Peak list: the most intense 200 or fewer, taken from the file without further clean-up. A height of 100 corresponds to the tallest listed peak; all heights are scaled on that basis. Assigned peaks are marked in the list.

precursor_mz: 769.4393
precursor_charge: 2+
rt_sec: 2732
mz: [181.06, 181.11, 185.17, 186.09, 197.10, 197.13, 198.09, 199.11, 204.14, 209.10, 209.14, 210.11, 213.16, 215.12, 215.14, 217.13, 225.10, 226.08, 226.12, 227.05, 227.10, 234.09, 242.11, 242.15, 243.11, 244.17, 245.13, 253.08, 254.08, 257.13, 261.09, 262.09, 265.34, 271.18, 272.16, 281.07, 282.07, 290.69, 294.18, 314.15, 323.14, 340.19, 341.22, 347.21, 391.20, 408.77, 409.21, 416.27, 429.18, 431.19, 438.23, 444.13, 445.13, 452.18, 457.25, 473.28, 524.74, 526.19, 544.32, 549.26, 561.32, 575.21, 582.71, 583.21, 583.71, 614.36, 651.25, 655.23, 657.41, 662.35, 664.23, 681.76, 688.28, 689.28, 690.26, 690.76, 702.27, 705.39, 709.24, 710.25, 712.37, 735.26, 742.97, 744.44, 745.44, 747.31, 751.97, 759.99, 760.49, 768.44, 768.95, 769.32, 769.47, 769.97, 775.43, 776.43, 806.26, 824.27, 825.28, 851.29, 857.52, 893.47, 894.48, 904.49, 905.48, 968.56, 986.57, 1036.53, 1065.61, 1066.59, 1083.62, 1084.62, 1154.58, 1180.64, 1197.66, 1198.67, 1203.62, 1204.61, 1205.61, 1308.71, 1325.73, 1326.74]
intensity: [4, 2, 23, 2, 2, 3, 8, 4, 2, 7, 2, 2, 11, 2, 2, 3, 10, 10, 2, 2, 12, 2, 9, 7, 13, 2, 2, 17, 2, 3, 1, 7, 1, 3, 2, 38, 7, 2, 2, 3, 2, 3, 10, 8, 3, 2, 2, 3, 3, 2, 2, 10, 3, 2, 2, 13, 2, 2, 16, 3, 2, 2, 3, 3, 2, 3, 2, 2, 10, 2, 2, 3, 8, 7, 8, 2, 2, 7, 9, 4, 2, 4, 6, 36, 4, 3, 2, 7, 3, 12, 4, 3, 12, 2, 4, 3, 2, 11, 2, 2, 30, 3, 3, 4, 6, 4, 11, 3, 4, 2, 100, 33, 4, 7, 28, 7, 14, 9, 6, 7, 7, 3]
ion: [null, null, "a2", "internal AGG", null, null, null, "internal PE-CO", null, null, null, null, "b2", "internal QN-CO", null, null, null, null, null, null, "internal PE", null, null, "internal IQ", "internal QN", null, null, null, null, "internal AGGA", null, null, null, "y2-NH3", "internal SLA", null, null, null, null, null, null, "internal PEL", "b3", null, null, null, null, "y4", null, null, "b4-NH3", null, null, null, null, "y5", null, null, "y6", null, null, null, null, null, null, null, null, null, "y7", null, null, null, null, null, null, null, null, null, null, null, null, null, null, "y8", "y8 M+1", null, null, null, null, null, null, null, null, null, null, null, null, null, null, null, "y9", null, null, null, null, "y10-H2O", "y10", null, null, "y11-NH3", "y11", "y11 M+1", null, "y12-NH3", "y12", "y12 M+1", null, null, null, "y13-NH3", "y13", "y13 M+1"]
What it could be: {"VIQNPELSLAGGAIR": "99%"}
Modified residues: none | Elemental formula: C67H116N20O21 | Monoisotopic mass: 1536.8624 Da | Mass error: +1.1 ppm | Cleavages seen: 10 of 14 | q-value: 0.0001 | Precursor neutral mass: 1536.864 Da | Order not shown by the fragments: V1-I2, G12-R15
Likely also present: TC[Carbamidomethyl]APAMEIISDTAR (2+, m/z 768.37): 262.09 b2, 347.21 y3, 549.26 y5, 662.35 y6, 775.43 y7

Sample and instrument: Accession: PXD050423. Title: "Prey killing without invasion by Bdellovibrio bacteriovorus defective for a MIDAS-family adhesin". Sample details: organism: Escherichia coli prey with Bdellovibrio bacteriovorus predator; strain: B. bacteriovorus HD100 Δbd0875 on E. coli S17-1; material: empty bdelloplasts enriched by Percoll gradient; genotype: predator deletion of bd0875 (MIDAS adhesin). Protease used: trypsin. Acquisition details: instrument Q Exactive, fragmentation HCD.